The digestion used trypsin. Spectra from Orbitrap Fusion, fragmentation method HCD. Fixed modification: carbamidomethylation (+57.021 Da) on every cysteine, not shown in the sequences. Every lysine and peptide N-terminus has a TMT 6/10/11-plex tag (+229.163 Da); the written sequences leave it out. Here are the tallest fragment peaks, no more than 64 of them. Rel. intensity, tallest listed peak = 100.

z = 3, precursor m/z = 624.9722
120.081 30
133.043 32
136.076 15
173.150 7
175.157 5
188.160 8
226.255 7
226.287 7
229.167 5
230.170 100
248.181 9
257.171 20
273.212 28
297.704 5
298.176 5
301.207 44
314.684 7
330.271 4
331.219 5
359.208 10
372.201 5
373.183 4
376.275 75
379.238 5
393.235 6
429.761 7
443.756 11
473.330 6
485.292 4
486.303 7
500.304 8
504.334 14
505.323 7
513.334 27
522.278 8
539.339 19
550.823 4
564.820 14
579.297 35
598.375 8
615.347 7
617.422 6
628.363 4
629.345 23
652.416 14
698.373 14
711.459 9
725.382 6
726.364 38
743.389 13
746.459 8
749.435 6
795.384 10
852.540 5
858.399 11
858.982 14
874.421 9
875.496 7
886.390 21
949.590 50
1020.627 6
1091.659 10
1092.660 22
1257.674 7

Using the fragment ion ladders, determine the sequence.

Precursor m/z = 624.9722, charge = 3+, neutral mass = 1871.895 Da.

The y series is read from the C-terminus and starts from water plus a proton (19.018):
y1 376.275: +357.257 = K(+229.16)
y2 513.334: +137.059 = H
y3 628.363: +115.029 = a mass that would fit D
y4 743.389: +115.026 = D
y5 874.421: +131.032 = M
From: last y ion; to: whole peptide (MH+); difference: 998.48 = a gap, left open

b-ion series, N-terminus onward, starting at 1.007 (a proton):
b1 359.208: +358.201 = E with the terminal +229.16
b2 522.278: +163.070 = Y
b3 579.297: +57.019 = G
b4 726.364: +147.067 = F
b5 886.390: +160.026 = C(+57.02)

b 886.390 plus y 874.421 differs from the neutral mass plus two protons by 113.10 = L/I

Partial sequence: EYGFCLMD[gap 115.029]HK. Leu and Ile weigh the same, so both are written L.

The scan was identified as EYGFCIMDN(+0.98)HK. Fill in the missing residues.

The gap of 115.029 is N(+0.98), calculated 115.027.
Total: 1871.895 Da calculated, 1871.895 Da from the precursor.

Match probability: 99%
Fragment annotation:
immonium F: 120.08
immonium C(cam): 133.04
immonium Y: 136.08
intact tag: 230.17
y_2 2+: 257.17
y_3 2+: 314.68
a_1: 331.22
b_1: 359.21
y_4 2+: 372.20
y_1: 376.28
y_2: 513.33
b_2: 522.28
b_3: 579.30
y_3: 628.36
a_4: 698.37
y_4-H2O: 725.38
b_4: 726.36
y_4: 743.39
a_5: 858.40
y_5: 874.42
b_5: 886.39